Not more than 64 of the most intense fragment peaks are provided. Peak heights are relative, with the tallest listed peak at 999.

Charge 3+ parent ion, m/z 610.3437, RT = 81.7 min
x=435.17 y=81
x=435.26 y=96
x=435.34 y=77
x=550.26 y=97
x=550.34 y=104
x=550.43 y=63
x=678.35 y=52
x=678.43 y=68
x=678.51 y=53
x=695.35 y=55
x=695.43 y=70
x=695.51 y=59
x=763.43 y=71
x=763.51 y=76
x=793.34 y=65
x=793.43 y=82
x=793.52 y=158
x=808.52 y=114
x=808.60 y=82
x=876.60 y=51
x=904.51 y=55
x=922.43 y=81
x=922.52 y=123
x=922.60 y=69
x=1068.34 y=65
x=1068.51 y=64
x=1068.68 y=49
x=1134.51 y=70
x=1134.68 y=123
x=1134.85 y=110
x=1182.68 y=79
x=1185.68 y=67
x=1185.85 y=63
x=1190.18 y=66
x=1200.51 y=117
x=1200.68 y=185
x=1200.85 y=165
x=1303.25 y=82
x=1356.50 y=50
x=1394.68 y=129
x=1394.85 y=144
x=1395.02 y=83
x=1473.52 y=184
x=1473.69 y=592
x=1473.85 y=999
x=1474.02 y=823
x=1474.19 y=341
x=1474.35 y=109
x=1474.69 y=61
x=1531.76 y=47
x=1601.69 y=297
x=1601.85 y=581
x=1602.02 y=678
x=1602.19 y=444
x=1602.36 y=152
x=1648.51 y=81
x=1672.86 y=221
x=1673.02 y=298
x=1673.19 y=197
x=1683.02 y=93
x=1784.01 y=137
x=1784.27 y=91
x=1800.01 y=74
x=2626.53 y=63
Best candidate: [Carbamidomethyl]-VAKPLEIVEDKDFLR
Estimated confidence: 70%
Competing matches: VAKPLE[Carbamidomethyl]IVEDKDFLR [5%]; VAK[Carbamidomethyl]PLEIVEDKDFLR [5%]; something else [20%]
Protein: Energy-coupling factor transporter ATP-binding protein EcfA1 (ecfA1, Q6MSQ1)
Position in protein: 355-369
Neutral mass: 1828.009 Da
What each peak is for the leading candidate:
1473.85	y12
1602.02	y13
1673.02	y14
793.52	y6
1394.85	b12
922.52	y7
1134.68	y9
808.52	b7
550.34	y4
435.26	y3
695.43	b6
904.51	y7-H2O

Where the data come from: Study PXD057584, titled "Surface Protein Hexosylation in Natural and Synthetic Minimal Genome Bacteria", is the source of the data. Species in the dataset: Mycoplasmoides genitalium G37 and Mycoplasma mycoides subsp. capri str. GM12. Proteins were digested with trypsin. The instrument was LTQ Orbitrap Velos Pro. MS2 resolution: low (0.5 m/z tolerance).